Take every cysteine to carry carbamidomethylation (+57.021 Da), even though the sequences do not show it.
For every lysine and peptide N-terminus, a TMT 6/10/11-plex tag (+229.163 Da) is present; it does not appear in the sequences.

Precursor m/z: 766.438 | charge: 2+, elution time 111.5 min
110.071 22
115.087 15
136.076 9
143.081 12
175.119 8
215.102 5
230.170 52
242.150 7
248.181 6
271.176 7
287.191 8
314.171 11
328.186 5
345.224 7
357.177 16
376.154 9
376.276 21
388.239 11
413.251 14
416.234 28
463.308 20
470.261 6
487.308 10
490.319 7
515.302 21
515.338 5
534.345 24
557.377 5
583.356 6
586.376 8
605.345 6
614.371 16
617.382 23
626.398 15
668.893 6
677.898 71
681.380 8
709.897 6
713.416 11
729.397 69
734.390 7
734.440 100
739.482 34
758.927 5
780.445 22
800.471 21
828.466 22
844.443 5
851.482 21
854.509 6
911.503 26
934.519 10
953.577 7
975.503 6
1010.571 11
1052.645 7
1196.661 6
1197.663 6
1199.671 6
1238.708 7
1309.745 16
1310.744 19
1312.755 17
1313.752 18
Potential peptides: {"GEVVDVM[+15.9949]VIGRL": 0.99}
Monoisotopic mass: 1530.8643 Da
Taxon: Mus musculus
Neutral mass: 1530.861 Da
Residues the ladder does not order: V8-I9, G10-L12
Fragment annotation: cleaved tag (230.170) | y2-NH3 (271.176) | b1 (287.191) | internal-VVD (314.171) | internal-EVV (328.186) | y3 (345.224) | a2 (388.239) | b2 (416.234) | a3 (487.308) | b3 (515.302) | y5 (557.377) | a4 (586.376) | b4 (614.371) | b5 (729.397) | p-CH4SO^2 (734.440) | y7-CH4SO (739.482) | a6 (800.471) | b6 (828.466) | y8-CH4SO (854.509) | b7-CH4SO (911.503) | y9-CH4SO (953.577) | b7 (975.503) | b8-CH4SO (1010.571) | y10-CH4SO (1052.645)

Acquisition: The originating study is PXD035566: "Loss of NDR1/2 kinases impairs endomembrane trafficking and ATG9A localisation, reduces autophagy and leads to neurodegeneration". The sample material stems from Mus musculus. The sample: strain: C57BL/6J background; material: hippocampus; time: postnatal day 20; extract: total proteome (phospho-enrichment flow-through), high-pH reversed-phase fraction; tmt mix: 5 control and 5 Ndr1/2 double knockout hippocampi; fraction: high-pH fraction 4. Enzymatic digestion was performed using trypsin. How were the spectra acquired? On Orbitrap Eclipse, using HCD.